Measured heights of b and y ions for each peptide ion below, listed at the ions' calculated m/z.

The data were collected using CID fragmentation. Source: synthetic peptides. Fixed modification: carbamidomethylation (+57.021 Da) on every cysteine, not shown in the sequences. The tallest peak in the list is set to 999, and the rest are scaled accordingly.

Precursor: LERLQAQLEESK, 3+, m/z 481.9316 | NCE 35
<pre>
147.113/30 (y1+)
200.121/323 (b3++)
234.145/209 (y2+)
243.134/114 (b2+)
246.619/7 (y4++)
256.663/18 (b4++)
303.161/63 (y5++)
320.692/271 (b5++)
356.211/175 (b6++)
363.187/93 (y3+)
367.190/86 (y6++)
399.235/66 (b3+)
402.709/103 (y7++)
420.240/628 (b7++)
466.738/44 (y8++)
492.230/970 (y4+)
512.319/75 (b4+)
523.280/33 (y9++)
541.304/107 (b9++)
601.330/664 (y10++)
605.314/999 (y5+)
640.378/260 (b5+)
649.341/57 (b11++)
665.852/336 (y11++)
711.415/158 (b6+)
733.373/217 (y6+)
804.410/225 (y7+)
839.473/100 (b7+)
932.468/6 (y8+)
952.557/17 (b8+)
1045.552/1 (y9+)
1081.600/5 (b9+)
</pre>

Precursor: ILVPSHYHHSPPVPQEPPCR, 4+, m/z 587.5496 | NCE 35
<pre>
175.119/4 (y1+)
216.605/4 (y3++)
227.175/30 (b2+)
265.131/125 (y4++)
316.508/1 (b8+++)
324.197/1 (b6++)
326.244/17 (b3+)
329.652/3 (y5++)
335.150/4 (y2+)
391.205/1 (b10+++)
405.729/1 (b7++)
423.297/1 (b4+)
423.556/1 (b11+++)
432.202/44 (y3+)
442.208/396 (y7++)
455.907/4 (b12+++)
467.563/2 (y12+++)
474.259/3 (b8++)
488.930/37 (b13+++)
491.742/2 (y8++)
510.329/1 (b5+)
513.249/2 (y13+++)
521.281/23 (b14+++)
529.255/299 (y4+)
563.967/207 (b15+++)
606.981/227 (b16+++)
613.290/2 (y15+++)
632.311/3 (y11++)
634.830/2 (b11++)
639.332/24 (b17+++)
642.301/2 (y16+++)
647.388/2 (b6+)
658.298/101 (y5+)
674.651/32 (y17+++)
683.357/10 (b12++)
700.841/3 (y12++)
707.674/77 (y18+++)
725.026/11 (b19+++)
732.891/999 (b13++)
769.370/5 (y13++)
781.417/14 (b14++)
786.356/19 (y6+)
810.451/1 (b7+)
845.447/73 (b15++)
883.409/15 (y7+)
909.968/228 (b16++)
947.510/1 (b8+)
982.477/1 (y8+)
1011.474/1 (y17++)
1084.569/1 (b9+)
1171.601/5 (b10+)
1268.653/1 (b11+)
1464.775/1 (b13+)
</pre>

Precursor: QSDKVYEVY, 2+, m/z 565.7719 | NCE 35
<pre>
182.081/243 (y1+)
216.098/5 (b2+)
230.114/1 (b4++)
279.648/1 (b5++)
281.150/172 (y2+)
331.125/11 (b3+)
361.179/2 (b6++)
400.713/1 (y6++)
410.192/49 (y3+)
425.701/130 (b7++)
458.227/2 (y7++)
459.220/15 (b4+)
475.235/999 (b8++)
558.288/34 (b5+)
573.255/20 (y4+)
672.324/11 (y5+)
721.352/57 (b6+)
800.419/9 (y6+)
850.394/333 (b7+)
915.446/34 (y7+)
949.463/399 (b8+)
1002.478/6 (y8+)
</pre>

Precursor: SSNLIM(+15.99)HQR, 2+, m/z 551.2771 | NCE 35
<pre>
175.071/142 (b2+)
175.119/142 (y1+)
289.114/208 (b3+)
294.140/11 (y4++)
303.178/425 (y2+)
350.682/49 (y5++)
400.192/25 (b7++)
402.198/423 (b4+)
407.224/200 (y6++)
440.236/537 (y3+)
464.221/746 (b8++)
464.245/746 (y7++)
507.761/266 (y8++)
515.282/298 (b5+)
587.272/958 (y4+)
662.318/100 (b6+)
700.356/999 (y5+)
799.377/358 (b7+)
813.440/211 (y6+)
927.435/279 (b8+)
927.483/279 (y7+)
1014.515/7 (y8+)
</pre>

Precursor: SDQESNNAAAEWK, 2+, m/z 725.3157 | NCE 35
<pre>
331.125/98 (b3+)
333.192/797 (y2+)
338.177/2 (y6++)
395.198/3 (y7++)
452.220/5 (y8++)
460.167/301 (b4+)
462.235/610 (y3+)
495.736/2 (y9++)
533.272/748 (y4+)
547.199/102 (b5+)
560.257/2 (y10++)
604.309/597 (y5+)
624.286/590 (y11++)
661.242/93 (b6+)
675.346/301 (y6+)
681.800/38 (y12++)
775.285/70 (b7+)
789.389/287 (y7+)
846.322/207 (b8+)
903.432/354 (y8+)
917.360/255 (b9+)
988.397/427 (b10+)
990.464/999 (y9+)
1117.439/709 (b11+)
1119.506/503 (y10+)
1247.565/18 (y11+)
1303.519/301 (b12+)
</pre>

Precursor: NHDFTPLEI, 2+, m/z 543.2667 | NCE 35
<pre>
252.109/2 (b2+)
257.606/1 (b4++)
261.145/34 (y2+)
356.656/43 (b6++)
367.136/2 (b3+)
374.229/3 (y3+)
413.198/76 (b7++)
471.281/170 (y4+)
477.719/999 (b8++)
486.245/34 (y8++)
514.204/25 (b4+)
572.329/12 (y5+)
615.252/208 (b5+)
712.305/2 (b6+)
719.397/1 (y6+)
825.389/128 (b7+)
954.432/154 (b8+)
971.483/10 (y8+)
</pre>

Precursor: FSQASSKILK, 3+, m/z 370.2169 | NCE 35
<pre>
147.113/43 (y1+)
187.144/13 (y3++)
235.108/152 (b2+)
251.192/9 (y4++)
260.197/23 (y2+)
294.708/21 (y5++)
338.224/49 (y6++)
363.166/7 (b3+)
373.281/12 (y3+)
373.742/12 (y7++)
425.227/180 (b8++)
434.203/15 (b4+)
437.771/478 (y8++)
481.287/999 (y9++)
481.769/625 (b9++)
501.376/25 (y4+)
521.235/7 (b5+)
588.408/17 (y5+)
608.267/1 (b6+)
675.440/35 (y6+)
736.362/7 (b7+)
746.477/50 (y7+)
849.446/12 (b8+)
</pre>

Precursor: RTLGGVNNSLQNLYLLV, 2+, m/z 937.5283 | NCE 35
<pre>
344.254/26 (y3+)
371.240/26 (b3+)
428.262/23 (b4+)
450.238/7 (b9++)
485.283/16 (b5+)
507.318/55 (y4+)
584.352/94 (b6+)
620.402/16 (y5+)
627.831/20 (b12++)
684.373/76 (b13++)
698.394/61 (b7+)
734.445/46 (y6+)
765.905/311 (b14++)
812.437/64 (b8+)
822.447/999 (b15++)
862.503/210 (y7+)
899.469/70 (b9+)
975.587/25 (y8+)
1012.553/79 (b10+)
1062.619/5 (y9+)
1140.612/116 (b11+)
1176.662/19 (y10+)
1254.655/60 (b12+)
1290.705/38 (y11+)
1367.739/228 (b13+)
1389.774/3 (y12+)
1446.795/16 (y13+)
1503.817/19 (y14+)
1530.802/133 (b14+)
1616.901/9 (y15+)
1643.886/20 (b15+)
1717.948/1 (y16+)
</pre>

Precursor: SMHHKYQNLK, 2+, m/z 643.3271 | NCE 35
<pre>
260.197/51 (y2+)
311.150/14 (b5++)
333.184/9 (y5++)
356.139/260 (b3+)
374.240/58 (y3+)
397.232/22 (y6++)
465.761/316 (y7++)
493.198/217 (b4+)
502.298/73 (y4+)
513.732/5 (b8++)
534.291/999 (y8++)
570.274/692 (b9++)
599.811/124 (y9++)
621.293/497 (b5+)
665.362/441 (y5+)
784.356/60 (b6+)
793.457/517 (y6+)
912.414/184 (b7+)
930.516/699 (y7+)
1026.457/116 (b8+)
1067.574/42 (y8+)
1139.542/69 (b9+)
</pre>

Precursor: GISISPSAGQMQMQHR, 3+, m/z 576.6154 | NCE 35
<pre>
171.113/24 (b2+)
175.119/3 (y1+)
258.145/35 (b3+)
286.142/2 (y4++)
312.178/7 (y2+)
371.229/30 (b4+)
415.692/10 (y6++)
440.236/79 (y3+)
458.261/86 (b5+)
508.232/13 (y8++)
543.750/4 (y9++)
571.277/9 (y4+)
587.266/11 (y10++)
635.793/699 (y11++)
642.346/5 (b7+)
679.309/999 (y12++)
699.336/6 (y5+)
713.383/3 (b8+)
735.851/271 (y13++)
770.404/46 (b9+)
830.376/2 (y6+)
835.909/4 (y15++)
1015.456/1 (y8+)
</pre>

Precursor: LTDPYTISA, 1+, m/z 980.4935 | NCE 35
<pre>
290.171/1 (y3+)
330.166/3 (b3+)
391.219/2 (y4+)
427.219/2 (b4+)
554.282/3 (y5+)
590.282/43 (b5+)
651.335/120 (y6+)
691.330/103 (b6+)
766.362/32 (y7+)
804.414/999 (b7+)
867.409/2 (y8+)
891.446/180 (b8+)
</pre>

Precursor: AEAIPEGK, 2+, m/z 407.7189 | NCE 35
<pre>
147.113/75 (y1+)
201.087/479 (b2+)
204.134/59 (y2+)
272.124/200 (b3+)
272.160/200 (y5++)
333.177/30 (y3+)
372.200/117 (y7++)
385.208/538 (b4+)
430.230/539 (y4+)
482.261/19 (b5+)
543.314/157 (y5+)
611.304/46 (b6+)
614.351/999 (y6+)
668.325/47 (b7+)
743.393/4 (y7+)
</pre>

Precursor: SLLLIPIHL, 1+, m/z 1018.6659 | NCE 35
<pre>
314.207/38 (b3+)
382.245/33 (y3+)
427.292/87 (b4+)
479.298/999 (y4+)
540.376/64 (b5+)
592.382/90 (y5+)
637.428/71 (b6+)
705.466/36 (y6+)
750.512/21 (b7+)
818.550/34 (y7+)
887.571/283 (b8+)
931.634/4 (y8+)
</pre>